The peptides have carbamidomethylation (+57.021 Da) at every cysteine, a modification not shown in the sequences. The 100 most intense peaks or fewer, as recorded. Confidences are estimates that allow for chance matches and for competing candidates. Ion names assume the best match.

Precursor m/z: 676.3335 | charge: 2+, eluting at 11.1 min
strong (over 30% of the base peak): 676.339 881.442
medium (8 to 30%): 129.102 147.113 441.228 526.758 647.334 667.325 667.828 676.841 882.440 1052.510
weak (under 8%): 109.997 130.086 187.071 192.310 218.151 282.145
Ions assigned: 129.102 [y1-18], 130.086 [y1-17], 147.113 [y1], 187.071 [b2], 218.151 [y2], 282.145 [b3-18], 441.228 [y9(2+)], 526.758 [y11(2+)], 647.334 [y7], 667.325 [precursor-18(2+)], 667.828 [precursor-18(2+)+i], 881.442 [y9], 882.440 [y9+i], 1052.510 [y11]
Top candidate: EGLGNPHATGEAAK
Certainty: 90%
Theoretical neutral mass: 1350.6528 Da; Explained intensity: 64%; Cleavages seen: 6 of 13; From protein: TPR domain protein (MXAN_5766, Q1D0C0); Taxon: Myxococcus xanthus; Residues whose order the peaks leave open: E1-G2, G4-N5, P6-H7, A8-A12

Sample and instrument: Organism: Myxococcus xanthus DK 1622. The sample: strain: DK1622 derivative. Digested with trypsin. Spectra were acquired on Q Exactive.